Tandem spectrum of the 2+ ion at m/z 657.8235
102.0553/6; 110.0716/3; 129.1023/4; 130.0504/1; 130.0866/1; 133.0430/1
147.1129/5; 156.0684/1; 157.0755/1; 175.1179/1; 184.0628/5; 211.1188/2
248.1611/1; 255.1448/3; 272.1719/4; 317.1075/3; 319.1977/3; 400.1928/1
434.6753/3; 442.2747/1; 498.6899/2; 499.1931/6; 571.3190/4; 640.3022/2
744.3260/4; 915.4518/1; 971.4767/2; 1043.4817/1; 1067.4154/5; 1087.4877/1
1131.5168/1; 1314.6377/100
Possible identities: {"ARGDTGADEAVPR": "strong, 90%"}
Modified residues: none | Chemical formula: C52H87N19O21 | Calculated monoisotopic mass: 1313.6324 Da | Precursor mass error: +0.0 ppm | Source protein: DOMON domain-containing protein FRRS1L (FRRS1L, Q9P0K9) | Location: 46-58 | Organism: Homo sapiens | Neutral mass: 1313.632 Da
What each peak is: 175.1179: y1, 272.1719: y2, 442.2747: y4, 571.3190: y5, 915.4518: y9, 1087.4877: y11, 400.1928: b4, 744.3260: b8, 1043.4817: b11, 255.1448: y2-NH3, 211.1188: b2-NH3, 1314.6377: p, 102.0553: immonium E

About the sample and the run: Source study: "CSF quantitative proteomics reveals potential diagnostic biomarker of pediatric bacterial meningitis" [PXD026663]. Source species: Homo sapiens. Sample details: material: cerebrospinal fluid. Protease for the digest: trypsin. Mass spectrometer used: Q Exactive. Fragment m/z values are singly charged equivalents where a charge could be assigned, and as recorded otherwise.